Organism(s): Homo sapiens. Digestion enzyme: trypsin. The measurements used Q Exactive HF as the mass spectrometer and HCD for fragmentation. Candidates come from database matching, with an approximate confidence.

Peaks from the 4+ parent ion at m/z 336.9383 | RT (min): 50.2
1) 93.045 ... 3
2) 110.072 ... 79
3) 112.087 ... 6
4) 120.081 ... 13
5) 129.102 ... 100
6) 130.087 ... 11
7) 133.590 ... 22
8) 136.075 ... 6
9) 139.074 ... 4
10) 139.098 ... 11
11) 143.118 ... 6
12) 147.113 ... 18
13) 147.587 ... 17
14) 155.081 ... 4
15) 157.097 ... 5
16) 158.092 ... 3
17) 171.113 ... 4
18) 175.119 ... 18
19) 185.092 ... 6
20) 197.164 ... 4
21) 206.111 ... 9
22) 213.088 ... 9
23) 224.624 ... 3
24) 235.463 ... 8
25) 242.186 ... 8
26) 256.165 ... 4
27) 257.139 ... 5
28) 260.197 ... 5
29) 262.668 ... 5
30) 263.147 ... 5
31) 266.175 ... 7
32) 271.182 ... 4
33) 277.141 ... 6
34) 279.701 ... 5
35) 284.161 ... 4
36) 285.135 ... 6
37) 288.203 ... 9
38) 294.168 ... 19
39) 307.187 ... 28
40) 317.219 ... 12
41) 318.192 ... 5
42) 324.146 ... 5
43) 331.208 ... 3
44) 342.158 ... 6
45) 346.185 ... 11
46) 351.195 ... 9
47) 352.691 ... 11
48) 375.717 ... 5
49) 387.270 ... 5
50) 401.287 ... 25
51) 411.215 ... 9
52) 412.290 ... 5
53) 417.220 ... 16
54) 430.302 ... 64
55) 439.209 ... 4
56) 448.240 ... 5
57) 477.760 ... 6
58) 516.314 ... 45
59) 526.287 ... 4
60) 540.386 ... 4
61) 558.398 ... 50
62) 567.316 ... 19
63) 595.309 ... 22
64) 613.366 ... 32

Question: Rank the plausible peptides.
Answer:
* RHPGFHPDLLR	99%

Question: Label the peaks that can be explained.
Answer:
ion	m/z
immonium H	110.072
immonium R-NH3	112.087
immonium F	120.081
b2-NH3++	139.074
b2++	147.587
PG internal	155.081
y1-NH3	158.092
y1	175.119
PD-CO internal	185.092
PD internal	213.088
b4++	224.624
FH-CO internal	257.139
a2	266.175
FH internal	285.135
y2	288.203
b2	294.168
y5++	307.187
GFH internal	342.158
y9+++	351.195
y6++	375.717
y3	401.287
HPGF internal	439.209
b4	448.240
y8++	477.760
y4	516.314
y9++	526.287
a5	567.316
b5	595.309
y5	613.366

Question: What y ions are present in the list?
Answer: y1, y2, y3, y4, y5, y6, y8 and y9.